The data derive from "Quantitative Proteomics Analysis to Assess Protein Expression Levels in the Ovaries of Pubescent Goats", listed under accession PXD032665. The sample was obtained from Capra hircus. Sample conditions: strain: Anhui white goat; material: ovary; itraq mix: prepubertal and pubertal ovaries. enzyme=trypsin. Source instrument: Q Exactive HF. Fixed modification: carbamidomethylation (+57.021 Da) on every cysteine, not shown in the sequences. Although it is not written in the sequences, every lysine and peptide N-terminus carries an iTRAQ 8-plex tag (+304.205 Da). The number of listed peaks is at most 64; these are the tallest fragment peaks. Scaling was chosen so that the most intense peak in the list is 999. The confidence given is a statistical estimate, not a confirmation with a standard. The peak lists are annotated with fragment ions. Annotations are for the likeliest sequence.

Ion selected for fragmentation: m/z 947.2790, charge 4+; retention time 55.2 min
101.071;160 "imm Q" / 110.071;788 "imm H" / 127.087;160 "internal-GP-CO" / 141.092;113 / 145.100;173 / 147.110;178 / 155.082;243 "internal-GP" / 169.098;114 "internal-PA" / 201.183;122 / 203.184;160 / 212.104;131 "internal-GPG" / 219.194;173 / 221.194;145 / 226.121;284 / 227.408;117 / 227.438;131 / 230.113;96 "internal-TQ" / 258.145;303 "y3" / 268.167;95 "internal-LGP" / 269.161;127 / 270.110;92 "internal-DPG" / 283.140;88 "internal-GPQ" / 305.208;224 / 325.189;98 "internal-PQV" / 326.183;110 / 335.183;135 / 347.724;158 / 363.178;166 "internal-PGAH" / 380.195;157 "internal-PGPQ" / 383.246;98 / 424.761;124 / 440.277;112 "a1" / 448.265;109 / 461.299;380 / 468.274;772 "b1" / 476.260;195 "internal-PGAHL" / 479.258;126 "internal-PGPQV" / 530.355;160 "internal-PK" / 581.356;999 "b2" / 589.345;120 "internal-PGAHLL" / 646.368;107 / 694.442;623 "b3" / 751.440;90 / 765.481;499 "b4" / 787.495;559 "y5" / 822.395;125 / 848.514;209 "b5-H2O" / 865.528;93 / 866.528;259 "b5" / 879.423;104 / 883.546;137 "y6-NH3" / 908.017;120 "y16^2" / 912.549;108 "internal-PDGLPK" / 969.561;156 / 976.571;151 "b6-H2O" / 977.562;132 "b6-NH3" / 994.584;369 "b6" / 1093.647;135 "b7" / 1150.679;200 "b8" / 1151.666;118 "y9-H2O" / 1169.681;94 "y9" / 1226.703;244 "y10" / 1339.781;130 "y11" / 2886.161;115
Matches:
1. YIIATQVGPGPQVLDDPGAHLLGPDGLPKPAA [0.90]
Mods: only the fixed ones | Calculated monoisotopic mass: 3785.0977 Da | Precursor error: -2.9 ppm | Bond coverage: 14 of 31 | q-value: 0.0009 | Protein's organism: Capra hircus | Measured neutral mass: 3785.087 Da | Residues the ladder does not order: P9-D16, P17-L21, P24-L27, P28-K29, P30-A32